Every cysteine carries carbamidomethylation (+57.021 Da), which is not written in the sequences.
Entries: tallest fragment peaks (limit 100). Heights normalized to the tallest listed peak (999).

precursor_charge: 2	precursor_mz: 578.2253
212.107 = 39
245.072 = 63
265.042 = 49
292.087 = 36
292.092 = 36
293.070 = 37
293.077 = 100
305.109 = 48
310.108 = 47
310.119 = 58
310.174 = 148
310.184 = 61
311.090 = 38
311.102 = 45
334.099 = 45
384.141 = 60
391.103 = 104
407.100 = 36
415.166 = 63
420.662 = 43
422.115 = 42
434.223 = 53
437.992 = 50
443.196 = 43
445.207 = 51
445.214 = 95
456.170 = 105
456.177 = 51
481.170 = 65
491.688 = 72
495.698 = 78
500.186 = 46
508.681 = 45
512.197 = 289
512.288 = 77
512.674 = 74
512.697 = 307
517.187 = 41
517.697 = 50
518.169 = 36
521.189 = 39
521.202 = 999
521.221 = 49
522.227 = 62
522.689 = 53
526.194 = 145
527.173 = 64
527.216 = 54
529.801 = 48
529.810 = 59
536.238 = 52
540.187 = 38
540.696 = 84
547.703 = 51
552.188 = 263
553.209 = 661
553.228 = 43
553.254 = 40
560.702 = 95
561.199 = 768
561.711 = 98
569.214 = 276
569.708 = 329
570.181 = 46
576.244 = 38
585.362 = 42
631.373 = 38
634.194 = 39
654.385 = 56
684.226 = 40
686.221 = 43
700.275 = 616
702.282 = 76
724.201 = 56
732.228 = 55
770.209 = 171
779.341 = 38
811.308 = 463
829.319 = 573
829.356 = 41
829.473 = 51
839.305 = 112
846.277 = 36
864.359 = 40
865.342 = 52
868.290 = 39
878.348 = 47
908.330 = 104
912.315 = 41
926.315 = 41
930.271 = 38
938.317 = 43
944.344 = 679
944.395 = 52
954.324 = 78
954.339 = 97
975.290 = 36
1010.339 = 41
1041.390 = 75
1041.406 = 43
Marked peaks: 310.17 = y2 +YK; 553.21 = y3 +Y[Phospho]; 700.28 = y4 +F; 829.32 = y5 +E; 415.17 = y5++; 944.34 = y6 +D; 1041.39 = y7 +P; 521.20 = y7++; 456.17 = b4; 846.28 = b6 +FY[Phospho]; 811.31 = y5-H2O; 926.32 = y6-H2O; 512.20 = y7-H2O++; 512.70 = y7-NH3++; 310.11 = b3-NH3; 569.21 = parent-H2O++; 569.71 = parent-NH3++; 391.10 = internal-FY[Phospho]; 407.10 = internal-Y[Phospho]Y; 732.23 = internal-PDEFY[Phospho]
Best match: NPDEFY[Phospho]YK
ID confidence: confident
Molecular formula: C51H67N10O19P
Monoisotopic mass: 1154.4322 Da
Explained intensity: 52%
Cleavages seen: 6 of 7
From protein: Probable U3 small nucleolar RNA-associated protein 11 (UTP11, Q9Y3A2)
Taxon: Homo sapiens
Residues whose order the peaks leave open: Y7-K8

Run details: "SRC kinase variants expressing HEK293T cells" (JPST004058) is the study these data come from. The sample comes from Homo sapiens. Sample conditions: strain: HEK293T; material: cell lysate; extract: TiO2 phosphopeptide enrichment. Digestion: trypsin.